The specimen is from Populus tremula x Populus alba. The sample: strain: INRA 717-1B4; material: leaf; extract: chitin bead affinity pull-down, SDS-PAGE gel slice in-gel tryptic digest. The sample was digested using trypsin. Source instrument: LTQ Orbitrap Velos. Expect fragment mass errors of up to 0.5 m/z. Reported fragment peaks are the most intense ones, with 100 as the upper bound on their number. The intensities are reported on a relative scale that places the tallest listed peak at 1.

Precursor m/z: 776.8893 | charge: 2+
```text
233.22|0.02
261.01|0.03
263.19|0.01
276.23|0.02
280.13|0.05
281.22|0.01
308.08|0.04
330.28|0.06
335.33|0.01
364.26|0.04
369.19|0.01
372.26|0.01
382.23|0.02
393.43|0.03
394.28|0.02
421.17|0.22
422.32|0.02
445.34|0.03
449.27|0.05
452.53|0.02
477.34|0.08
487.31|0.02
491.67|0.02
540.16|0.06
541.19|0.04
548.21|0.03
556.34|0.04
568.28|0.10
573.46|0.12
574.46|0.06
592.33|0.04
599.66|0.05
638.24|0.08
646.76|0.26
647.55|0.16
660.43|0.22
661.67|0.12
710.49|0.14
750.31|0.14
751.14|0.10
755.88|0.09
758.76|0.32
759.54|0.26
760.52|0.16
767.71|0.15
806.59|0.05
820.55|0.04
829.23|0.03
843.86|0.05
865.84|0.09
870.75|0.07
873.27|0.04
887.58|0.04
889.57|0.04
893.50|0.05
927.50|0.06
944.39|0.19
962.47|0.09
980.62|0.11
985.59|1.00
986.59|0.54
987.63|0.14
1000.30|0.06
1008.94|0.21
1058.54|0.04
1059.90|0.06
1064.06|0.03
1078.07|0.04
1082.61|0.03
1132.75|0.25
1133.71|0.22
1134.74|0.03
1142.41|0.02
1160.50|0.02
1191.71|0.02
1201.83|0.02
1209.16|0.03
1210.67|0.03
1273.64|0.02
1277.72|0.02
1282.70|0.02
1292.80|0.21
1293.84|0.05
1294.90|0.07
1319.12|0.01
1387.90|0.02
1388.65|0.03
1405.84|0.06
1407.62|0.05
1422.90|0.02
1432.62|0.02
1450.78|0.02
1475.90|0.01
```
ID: LFC(+57.02)FPDLSPSLEK [0.99]
Mods: carbamidomethylation on C3
Monoisotopic mass: 1551.7643 Da
Explained intensity: 46%
Bonds covered: 6 of 12
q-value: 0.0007
Measured neutral mass: 1551.764 Da
Order taken from the database: L1-F2, P5-L7, P9-L11, E12-K13
Fragment ions: 985.59 (y9), 986.59 (y9 isotope), 646.76 (y11 2+), 1132.75 (y10), 1133.71 (y10 isotope), 660.43 (y6), 421.17 (b3), 1292.80 (y11), 573.46 (y5), 980.62 (b8), 568.28 (b4), 962.47 (b8-H2O), 574.46 (y5 isotope), 1293.84 (y11 isotope), 893.50 (b7), 556.34 (y5-NH3), 393.43 (a3), 1388.65 (b12-H2O), 1277.72 (b11), 422.32 (b3 isotope), 276.23 (y2)